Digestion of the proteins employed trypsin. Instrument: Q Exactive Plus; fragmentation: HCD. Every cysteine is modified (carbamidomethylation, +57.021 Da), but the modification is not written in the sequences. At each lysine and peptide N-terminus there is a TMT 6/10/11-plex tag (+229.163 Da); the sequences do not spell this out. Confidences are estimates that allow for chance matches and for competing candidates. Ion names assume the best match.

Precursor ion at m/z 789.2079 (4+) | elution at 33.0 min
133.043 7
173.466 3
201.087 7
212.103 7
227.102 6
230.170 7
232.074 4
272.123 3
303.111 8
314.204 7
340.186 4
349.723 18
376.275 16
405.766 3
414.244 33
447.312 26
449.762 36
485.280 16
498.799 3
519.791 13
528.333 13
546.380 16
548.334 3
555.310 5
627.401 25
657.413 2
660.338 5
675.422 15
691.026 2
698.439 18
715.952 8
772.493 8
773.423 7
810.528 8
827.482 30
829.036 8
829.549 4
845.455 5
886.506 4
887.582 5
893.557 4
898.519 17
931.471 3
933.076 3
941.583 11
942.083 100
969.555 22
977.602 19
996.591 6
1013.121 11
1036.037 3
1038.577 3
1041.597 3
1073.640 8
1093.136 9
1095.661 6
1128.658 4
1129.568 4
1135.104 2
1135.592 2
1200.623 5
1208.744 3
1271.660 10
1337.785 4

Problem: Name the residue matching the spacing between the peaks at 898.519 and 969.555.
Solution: Measured gap 71.036 versus residue mass 71.037: a match to alanine (A).

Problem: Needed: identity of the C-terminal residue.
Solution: K, that is, lysine.

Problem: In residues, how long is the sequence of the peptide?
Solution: The peptide has 24 residues.

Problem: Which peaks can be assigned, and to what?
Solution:
  133.043 imm(C(cam))
  201.087 internal-AE
  227.102 internal-PE
  230.170 whole tag
  232.074 internal-AC
  272.123 internal-AEA
  303.111 internal-AAC
  340.186 internal-PEL
  376.275 y1
  447.312 y2
  528.333 b3
  546.380 y3
  627.401 b4
  657.413 y4-H2O
  675.422 y4
  698.439 b5
  715.952 y9²⁺
  772.493 y10²⁺
  810.528 internal-PELLK
  827.482 b6
  829.036 y11²⁺
  887.582 y6
  893.557 y12²⁺
  898.519 b7
  933.076 y13-H2O²⁺
  942.083 y13²⁺
  969.555 b8
  977.602 y14²⁺
  1013.121 y15²⁺
  1073.640 y8
  1093.136 y16²⁺
  1128.658 y17²⁺
  1200.623 b10
  1271.660 b11

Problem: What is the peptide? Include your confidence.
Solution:
- GLQVAEAACAAPELLKGEVLEVAK [99%]

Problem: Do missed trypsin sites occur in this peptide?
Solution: The missed-cleavage count is 1, with no cut after K16.

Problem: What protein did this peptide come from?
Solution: methylmalonate-semialdehyde dehydrogenase (CoA acylating) (CTHT_0053600, G0SBH5, Chaetomium thermophilum), residues 195 to 218.